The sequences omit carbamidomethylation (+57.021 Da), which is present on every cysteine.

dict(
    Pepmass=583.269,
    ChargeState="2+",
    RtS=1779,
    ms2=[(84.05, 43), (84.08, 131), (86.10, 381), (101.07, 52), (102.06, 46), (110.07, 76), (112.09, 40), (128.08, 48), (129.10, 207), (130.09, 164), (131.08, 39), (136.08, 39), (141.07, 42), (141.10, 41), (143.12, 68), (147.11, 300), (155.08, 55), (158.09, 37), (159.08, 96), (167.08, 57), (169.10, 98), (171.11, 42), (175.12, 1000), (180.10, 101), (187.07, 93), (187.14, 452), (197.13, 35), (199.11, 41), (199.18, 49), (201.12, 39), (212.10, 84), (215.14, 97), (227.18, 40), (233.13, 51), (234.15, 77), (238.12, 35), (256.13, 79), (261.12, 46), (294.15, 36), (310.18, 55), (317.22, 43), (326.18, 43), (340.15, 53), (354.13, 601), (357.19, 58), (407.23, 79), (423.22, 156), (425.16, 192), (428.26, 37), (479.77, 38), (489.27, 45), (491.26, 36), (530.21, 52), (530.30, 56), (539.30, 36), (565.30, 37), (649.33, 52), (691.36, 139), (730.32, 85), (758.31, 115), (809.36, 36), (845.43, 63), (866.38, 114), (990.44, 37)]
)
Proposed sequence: DALGCSASASAR, firm
Formula: C44H76N16O19S
Bond coverage: 6 of 11
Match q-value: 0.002
Protein: Nucleoporin_N domain-containing protein (npp-8, Q95Y15)
Location: 1096-1107
Protein's organism: Caenorhabditis elegans
Neutral mass: 1164.523 Da
Order not shown by the fragments: D1-A2, S6-A7, S8-A11
Annotation:
* 86.10 = imm L/I
* 112.09 = imm R-NH3
* 158.09 = y1-NH3
* 159.08 = a2
* 175.12 = y1
* 187.07 = b2
* 491.26 = y5
* 649.33 = y7
* 809.36 = y8
* 866.38 = y9

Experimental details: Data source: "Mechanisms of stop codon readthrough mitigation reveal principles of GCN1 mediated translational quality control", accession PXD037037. The study's record names Caenorhabditis elegans and Homo sapiens. The digestion used trypsin. Tandem mass spectra were obtained on Q Exactive HF by means of HCD fragmentation.